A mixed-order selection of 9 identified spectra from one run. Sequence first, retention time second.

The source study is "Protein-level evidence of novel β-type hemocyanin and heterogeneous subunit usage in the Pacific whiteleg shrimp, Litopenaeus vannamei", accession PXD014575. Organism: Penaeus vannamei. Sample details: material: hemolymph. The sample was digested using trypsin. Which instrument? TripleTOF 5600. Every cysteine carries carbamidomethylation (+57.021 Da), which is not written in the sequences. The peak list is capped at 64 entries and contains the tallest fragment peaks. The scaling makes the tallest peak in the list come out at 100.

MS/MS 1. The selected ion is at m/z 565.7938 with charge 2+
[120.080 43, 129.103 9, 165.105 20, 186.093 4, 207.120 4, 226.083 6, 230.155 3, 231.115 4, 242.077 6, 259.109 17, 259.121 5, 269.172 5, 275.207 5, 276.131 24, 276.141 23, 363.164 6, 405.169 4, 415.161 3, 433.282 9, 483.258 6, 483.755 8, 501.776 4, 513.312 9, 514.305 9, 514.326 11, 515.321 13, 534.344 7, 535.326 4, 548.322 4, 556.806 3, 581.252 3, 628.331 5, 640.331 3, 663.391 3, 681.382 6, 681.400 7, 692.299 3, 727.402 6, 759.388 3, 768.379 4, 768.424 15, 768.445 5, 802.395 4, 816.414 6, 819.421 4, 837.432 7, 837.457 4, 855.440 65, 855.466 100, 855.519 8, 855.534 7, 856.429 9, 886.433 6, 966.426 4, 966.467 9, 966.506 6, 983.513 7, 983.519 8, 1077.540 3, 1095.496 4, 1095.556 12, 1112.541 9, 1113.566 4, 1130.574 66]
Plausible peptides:
  FQSSFTGTKK 99%
Peak labels:
- 855.466: y(8)
- 120.080: imm(F)
- 276.131: b(2)
- 259.109: b(2)-NH3
- 768.424: y(7)
- 433.282: y(4)
- 129.103: y(1)-H2O
- 966.467: b(9)-H2O
- 483.755: y(9)-NH3 2+
- 681.400: y(6)
- 983.513: y(9)
- 966.506: y(9)-NH3
- 363.164: b(3)
- 483.258: y(9)-H2O 2+
- 275.207: y(2)
- 837.457: y(8)-H2O
- 663.391: y(6)-H2O
tR = 10.2 min

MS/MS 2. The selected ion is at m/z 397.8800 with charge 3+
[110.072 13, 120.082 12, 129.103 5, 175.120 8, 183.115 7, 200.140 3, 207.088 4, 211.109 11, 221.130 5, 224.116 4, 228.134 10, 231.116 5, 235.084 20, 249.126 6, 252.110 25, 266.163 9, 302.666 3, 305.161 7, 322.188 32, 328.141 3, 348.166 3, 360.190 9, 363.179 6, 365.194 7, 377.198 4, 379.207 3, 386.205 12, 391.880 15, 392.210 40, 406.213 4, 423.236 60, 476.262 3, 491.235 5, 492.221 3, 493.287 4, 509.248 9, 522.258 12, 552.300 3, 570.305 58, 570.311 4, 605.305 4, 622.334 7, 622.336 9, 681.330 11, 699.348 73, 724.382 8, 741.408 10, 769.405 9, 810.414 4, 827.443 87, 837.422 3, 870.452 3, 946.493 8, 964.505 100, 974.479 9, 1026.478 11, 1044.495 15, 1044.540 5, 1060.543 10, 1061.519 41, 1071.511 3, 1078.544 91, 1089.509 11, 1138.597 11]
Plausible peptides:
  LNHKEFTFR 99%
Peak labels:
- 964.505: y(7)
- 1078.544: y(8)
- 827.443: y(6)
- 699.348: y(5)
- 423.236: y(3)
- 570.305: y(4)
- 1061.519: y(8)-NH3
- 392.210: parent-NH3 3+
- 322.188: y(2)
- 252.110: internal NH
- 391.880: parent-H2O 3+
- 110.072: imm(H)
- 120.082: imm(F)
- 681.330: y(5)-H2O
- 211.109: b(2)-NH3
- 1060.543: y(8)-H2O
- 228.134: b(2)
- 741.408: a(6)
- 509.248: internal NHKE
- 360.190: y(8) 3+
- 769.405: b(6)
- 266.163: internal HK
- 175.120: y(1)
- 946.493: y(7)-H2O
- 365.194: b(3)
- 622.334: b(5)
- 305.161: y(2)-NH3
- 249.126: internal FT
- 221.130: internal FT-CO
- 493.287: b(4)
- 406.213: y(3)-NH3
- 810.414: y(6)-NH3
- 224.116: internal NH-CO
- 605.305: b(5)-NH3
- 552.300: y(4)-H2O
- 870.452: b(7)
- 302.666: b(5)-H2O 2+
- 348.166: b(3)-NH3
- 476.262: b(4)-NH3
- 200.140: a(2)
tR = 12.8 min

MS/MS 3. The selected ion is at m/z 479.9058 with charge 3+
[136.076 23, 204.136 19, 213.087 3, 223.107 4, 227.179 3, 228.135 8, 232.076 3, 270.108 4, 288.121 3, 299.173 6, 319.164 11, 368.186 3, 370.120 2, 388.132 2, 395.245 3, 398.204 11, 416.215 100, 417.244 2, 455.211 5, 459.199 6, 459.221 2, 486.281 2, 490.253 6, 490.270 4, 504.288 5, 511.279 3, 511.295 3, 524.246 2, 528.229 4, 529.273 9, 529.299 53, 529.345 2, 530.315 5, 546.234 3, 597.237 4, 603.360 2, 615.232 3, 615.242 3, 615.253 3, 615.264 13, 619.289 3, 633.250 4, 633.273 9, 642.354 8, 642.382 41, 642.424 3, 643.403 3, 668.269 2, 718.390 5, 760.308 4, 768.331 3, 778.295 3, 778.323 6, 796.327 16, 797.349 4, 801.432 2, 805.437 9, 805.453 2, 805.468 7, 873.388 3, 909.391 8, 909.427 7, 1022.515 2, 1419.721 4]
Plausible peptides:
  VQACSSYLLPDGK 99%
Peak labels:
- 416.215: y(4)
- 529.299: y(5)
- 642.382: y(6)
- 136.076: imm(Y)
- 204.136: y(2)
- 796.327: b(7)
- 398.204: y(4)-H2O
- 319.164: y(3)
- 633.273: b(6)
- 228.135: b(2)
- 909.427: b(8)
- 490.253: y(9) 2+
- 459.199: b(4)
- 778.323: b(7)-H2O
- 299.173: b(3)
- 270.108: internal PDG
- 528.229: b(5)-H2O
- 213.087: internal PD
- 232.076: internal AC
- 546.234: b(5)
- 511.295: y(5)-H2O
- 615.253: b(6)-H2O
- 805.453: y(7)
- 1022.515: b(9)
tR = 15.3 min

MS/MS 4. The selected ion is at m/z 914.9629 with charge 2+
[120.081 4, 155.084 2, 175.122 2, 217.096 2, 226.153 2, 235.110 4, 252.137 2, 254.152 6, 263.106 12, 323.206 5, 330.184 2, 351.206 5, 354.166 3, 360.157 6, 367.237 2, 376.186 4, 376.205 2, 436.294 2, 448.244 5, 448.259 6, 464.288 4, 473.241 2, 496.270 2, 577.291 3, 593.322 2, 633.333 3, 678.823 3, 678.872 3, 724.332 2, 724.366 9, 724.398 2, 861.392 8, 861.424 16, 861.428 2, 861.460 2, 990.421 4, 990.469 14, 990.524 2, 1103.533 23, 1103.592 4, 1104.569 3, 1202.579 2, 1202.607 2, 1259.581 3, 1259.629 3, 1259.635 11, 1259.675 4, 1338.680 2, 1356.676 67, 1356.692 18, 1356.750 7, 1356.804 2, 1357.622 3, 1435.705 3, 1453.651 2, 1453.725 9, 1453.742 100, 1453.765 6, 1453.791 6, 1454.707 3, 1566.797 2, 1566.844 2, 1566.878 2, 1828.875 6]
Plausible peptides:
  FDLPPGVLEHFETATR 99%
Peak labels:
- 1453.742: y(13)
- 1103.533: y(9)
- 1356.692: y(12)
- 861.424: y(7)
- 990.469: y(8)
- 263.106: b(2)
- 1259.635: y(11)
- 724.366: y(6)
- 254.152: internal PGV
- 351.206: internal PPGV
- 448.244: y(4)
- 464.288: internal PPGVL
- 235.110: a(2)
- 376.186: b(3)
- 120.081: imm(F)
- 577.291: y(5)
- 633.333: internal PGVLEH
- 1435.705: y(13)-H2O
- 175.122: y(1)
- 367.237: internal PGVL
- 1202.607: y(10)
- 1566.844: y(14)
- 473.241: b(4)
- 1338.680: y(12)-H2O
tR = 20.4 min

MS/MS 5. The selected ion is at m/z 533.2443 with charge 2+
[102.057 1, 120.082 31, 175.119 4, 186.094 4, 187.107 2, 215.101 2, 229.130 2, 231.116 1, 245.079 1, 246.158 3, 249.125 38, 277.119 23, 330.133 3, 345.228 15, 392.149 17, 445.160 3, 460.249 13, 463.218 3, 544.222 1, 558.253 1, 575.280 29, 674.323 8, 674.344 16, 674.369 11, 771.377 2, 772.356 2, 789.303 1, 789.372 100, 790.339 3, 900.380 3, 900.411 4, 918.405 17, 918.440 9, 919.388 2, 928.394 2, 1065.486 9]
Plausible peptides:
  FEDVDDVAR 99%
Peak labels:
- 789.372: y(7)
- 249.125: a(2)
- 120.082: imm(F)
- 575.280: y(5)
- 277.119: b(2)
- 392.149: b(3)
- 918.405: y(8)
- 674.344: y(6)
- 345.228: y(3)
- 460.249: y(4)
- 1065.486: parent
- 175.119: y(1)
- 900.411: y(8)-H2O
- 445.160: internal DVDD
- 246.158: y(2)
- 187.107: internal DV-CO
- 772.356: y(7)-NH3
- 215.101: internal DV
- 229.130: y(2)-NH3
- 771.377: y(7)-H2O
- 245.079: internal ED
- 102.057: imm(E)
- 558.253: y(5)-NH3
tR = 13.9 min

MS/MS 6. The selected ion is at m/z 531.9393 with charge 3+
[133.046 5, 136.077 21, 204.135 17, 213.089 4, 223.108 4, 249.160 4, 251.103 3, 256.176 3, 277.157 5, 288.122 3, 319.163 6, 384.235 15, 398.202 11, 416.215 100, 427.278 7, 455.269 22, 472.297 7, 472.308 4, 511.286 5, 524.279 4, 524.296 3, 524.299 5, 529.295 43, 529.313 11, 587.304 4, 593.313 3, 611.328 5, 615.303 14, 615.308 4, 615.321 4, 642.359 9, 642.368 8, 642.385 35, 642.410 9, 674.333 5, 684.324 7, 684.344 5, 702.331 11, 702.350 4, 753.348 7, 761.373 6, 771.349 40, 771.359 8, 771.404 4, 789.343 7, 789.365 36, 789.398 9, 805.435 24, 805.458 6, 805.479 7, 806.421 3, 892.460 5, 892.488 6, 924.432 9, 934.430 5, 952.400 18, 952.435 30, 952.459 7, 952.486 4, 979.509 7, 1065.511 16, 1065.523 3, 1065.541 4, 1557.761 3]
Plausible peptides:
  RVQACSSYLLPDGK 99%
Peak labels:
- 416.215: y(4)
- 529.295: y(5)
- 789.365: b(7)
- 642.385: y(6)
- 952.435: b(8)
- 805.435: y(7)
- 455.269: b(4)
- 136.077: imm(Y)
- 204.135: y(2)
- 1065.511: b(9)
- 384.235: b(3)
- 615.303: b(5)
- 702.331: b(6)
- 398.202: y(4)-H2O
- 924.432: a(8)
- 771.359: b(7)-H2O
- 979.509: y(9)
- 427.278: a(4)
- 684.324: b(6)-H2O
- 761.373: a(7)
- 319.163: y(3)
- 892.488: y(8)
- 934.430: b(8)-H2O
- 511.286: y(5)-H2O
- 587.304: a(5)
- 223.108: internal SY-CO
- 256.176: b(2)
- 251.103: internal SY
tR = 13.9 min

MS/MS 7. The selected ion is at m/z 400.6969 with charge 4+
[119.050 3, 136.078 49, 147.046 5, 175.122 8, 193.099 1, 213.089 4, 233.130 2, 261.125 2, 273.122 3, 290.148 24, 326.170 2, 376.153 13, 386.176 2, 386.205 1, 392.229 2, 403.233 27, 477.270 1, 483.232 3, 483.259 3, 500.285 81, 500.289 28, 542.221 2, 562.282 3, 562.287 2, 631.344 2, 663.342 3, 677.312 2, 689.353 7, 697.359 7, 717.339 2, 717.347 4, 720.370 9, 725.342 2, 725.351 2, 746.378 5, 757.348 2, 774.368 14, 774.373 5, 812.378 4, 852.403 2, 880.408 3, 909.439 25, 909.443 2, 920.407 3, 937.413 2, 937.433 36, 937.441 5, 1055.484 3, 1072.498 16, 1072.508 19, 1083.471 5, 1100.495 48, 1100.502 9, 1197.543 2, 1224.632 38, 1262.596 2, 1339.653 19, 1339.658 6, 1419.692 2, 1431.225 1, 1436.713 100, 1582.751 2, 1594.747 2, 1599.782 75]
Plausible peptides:
  YPDNRPHGYPLDR 99%
Peak labels:
- 1436.713: y(12)
- 500.285: y(4)
- 1599.782: parent
- 136.078: imm(Y)
- 1100.495: b(9)
- 1224.632: y(10)
- 937.433: b(8)
- 403.233: y(3)
- 909.439: a(8)
- 290.148: y(2)
- 1339.653: y(11)
- 1072.498: a(9)
- 376.153: b(3)
- 720.370: y(6)
- 175.122: y(1)
- 1083.471: b(9)-NH3
- 717.347: internal PDNRPH
- 213.089: internal PD
- 663.342: y(5)
- 880.408: b(7)
- 920.407: b(8)-NH3
- 483.259: y(4)-NH3
- 483.232: internal PDNR
- 273.122: y(2)-NH3
- 233.130: a(2)
- 725.342: b(6)-H2O
- 1419.692: y(12)-NH3
- 1197.543: b(10)
- 326.170: internal PLD
- 261.125: b(2)
- 386.205: y(3)-NH3
tR = 11.9 min

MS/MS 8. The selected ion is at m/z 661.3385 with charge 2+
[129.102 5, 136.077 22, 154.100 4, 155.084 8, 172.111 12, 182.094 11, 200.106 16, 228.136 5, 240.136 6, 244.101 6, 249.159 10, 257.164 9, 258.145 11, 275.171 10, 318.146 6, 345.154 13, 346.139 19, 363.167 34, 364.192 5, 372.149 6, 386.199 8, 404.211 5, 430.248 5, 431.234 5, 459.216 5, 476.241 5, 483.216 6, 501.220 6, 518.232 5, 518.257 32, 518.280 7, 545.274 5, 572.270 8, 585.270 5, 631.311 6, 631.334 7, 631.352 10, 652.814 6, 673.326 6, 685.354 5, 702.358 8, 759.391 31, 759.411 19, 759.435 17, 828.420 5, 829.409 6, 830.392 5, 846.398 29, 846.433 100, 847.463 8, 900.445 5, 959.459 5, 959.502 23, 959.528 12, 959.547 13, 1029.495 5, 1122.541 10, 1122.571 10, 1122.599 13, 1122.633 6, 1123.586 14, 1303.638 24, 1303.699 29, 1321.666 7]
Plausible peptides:
  QAYLSGAINEQK 99%
Peak labels:
- 846.433: y(8)
- 363.167: b(3)
- 518.257: y(4)
- 759.391: y(7)
- 136.077: imm(Y)
- 346.139: b(3)-NH3
- 200.106: b(2)
- 345.154: b(3)-H2O
- 959.528: y(9)
- 172.111: a(2)
- 182.094: b(2)-H2O
- 258.145: y(2)-NH3
- 275.171: y(2)
- 1122.571: y(10)
- 386.199: y(3)-H2O
- 631.334: y(5)
- 1321.666: parent
- 673.326: b(7)-H2O
- 372.149: internal NEQ
- 829.409: y(8)-NH3
- 129.102: y(1)-H2O
- 1029.495: b(10)-H2O
- 459.216: b(4)-NH3
- 545.274: b(5)-H2O
- 900.445: b(9)-H2O
- 685.354: y(6)-NH3
- 404.211: y(3)
- 828.420: y(8)-H2O
- 228.136: internal IN
tR = 13.6 min

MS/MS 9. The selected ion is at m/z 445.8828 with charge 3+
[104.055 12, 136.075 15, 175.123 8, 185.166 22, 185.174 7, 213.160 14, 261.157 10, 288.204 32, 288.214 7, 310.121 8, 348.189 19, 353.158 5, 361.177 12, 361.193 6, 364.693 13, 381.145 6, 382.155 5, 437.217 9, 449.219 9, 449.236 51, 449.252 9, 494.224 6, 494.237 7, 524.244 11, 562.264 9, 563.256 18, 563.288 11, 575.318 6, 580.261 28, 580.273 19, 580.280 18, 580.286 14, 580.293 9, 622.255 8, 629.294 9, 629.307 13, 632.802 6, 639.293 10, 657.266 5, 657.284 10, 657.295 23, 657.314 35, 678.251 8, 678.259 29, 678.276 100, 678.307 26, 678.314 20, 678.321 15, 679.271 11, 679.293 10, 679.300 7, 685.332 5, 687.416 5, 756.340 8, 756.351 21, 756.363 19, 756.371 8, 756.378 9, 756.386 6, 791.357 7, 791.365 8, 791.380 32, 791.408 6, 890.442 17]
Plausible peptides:
  AGDHLYVMTSNK 99%
Peak labels:
- 449.236: y(4)
- 657.295: b(6)
- 580.273: y(5)
- 348.189: y(3)
- 563.256: y(5)-NH3
- 136.075: imm(Y)
- 629.307: a(6)
- 104.055: imm(M)
- 639.293: b(6)-H2O
- 261.157: y(2)
- 562.264: y(5)-H2O
- 756.371: b(7)
- 494.237: b(5)
- 381.145: b(4)
- 632.802: y(11) 2+
- 353.158: a(4)
tR = 12.4 min